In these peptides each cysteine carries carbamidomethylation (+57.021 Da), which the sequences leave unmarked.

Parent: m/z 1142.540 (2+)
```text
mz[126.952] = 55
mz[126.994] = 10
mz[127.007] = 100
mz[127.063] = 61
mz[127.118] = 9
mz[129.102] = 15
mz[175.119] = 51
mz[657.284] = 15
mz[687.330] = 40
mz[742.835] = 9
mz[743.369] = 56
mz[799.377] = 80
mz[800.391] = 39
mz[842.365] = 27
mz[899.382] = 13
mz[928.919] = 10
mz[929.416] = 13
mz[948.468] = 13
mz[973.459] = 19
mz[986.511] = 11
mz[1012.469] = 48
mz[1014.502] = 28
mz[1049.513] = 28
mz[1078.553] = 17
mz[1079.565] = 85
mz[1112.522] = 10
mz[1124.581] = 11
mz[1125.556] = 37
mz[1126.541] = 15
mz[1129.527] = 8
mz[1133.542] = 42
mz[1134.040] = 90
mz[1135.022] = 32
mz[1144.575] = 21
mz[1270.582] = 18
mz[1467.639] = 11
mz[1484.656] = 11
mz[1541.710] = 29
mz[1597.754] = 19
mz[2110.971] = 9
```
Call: GEIKGSDIPEEDRDYYLER (90%)
Mods: none | Formula: C98H150N26O37 | Theoretical neutral mass: 2283.0655 Da | Intensity explained: 45% | Cleavages seen: 8 of 18 | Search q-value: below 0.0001 | Neutral mass: 2283.065 Da | Order not fixed by the main ion series: G1-E2, I3-K4, G5-D7, P9-E11, R13-D14, Y15-E18
Identified fragments: 175.119 = y1; 687.330 = b7; 742.835 = y11^2; 743.369 = y5; 799.377 = y12^2; 928.919 = y15^2; 929.416 = y15^2 isotope; 1014.502 = y7; 1049.513 = y17^2; 1129.527 = y8; 1133.542 = prec-H2O^2; 1134.040 = prec-NH3^2; 1270.582 = b12; 1467.639 = y11-NH3; 1484.656 = y11; 1541.710 = b14; 1597.754 = y12

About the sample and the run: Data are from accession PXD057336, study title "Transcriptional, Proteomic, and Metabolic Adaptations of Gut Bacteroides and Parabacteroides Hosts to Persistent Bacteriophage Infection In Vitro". Digestion of the proteins employed trypsin. The measurements used Orbitrap Exploris 480 as the mass spectrometer and HCD for fragmentation.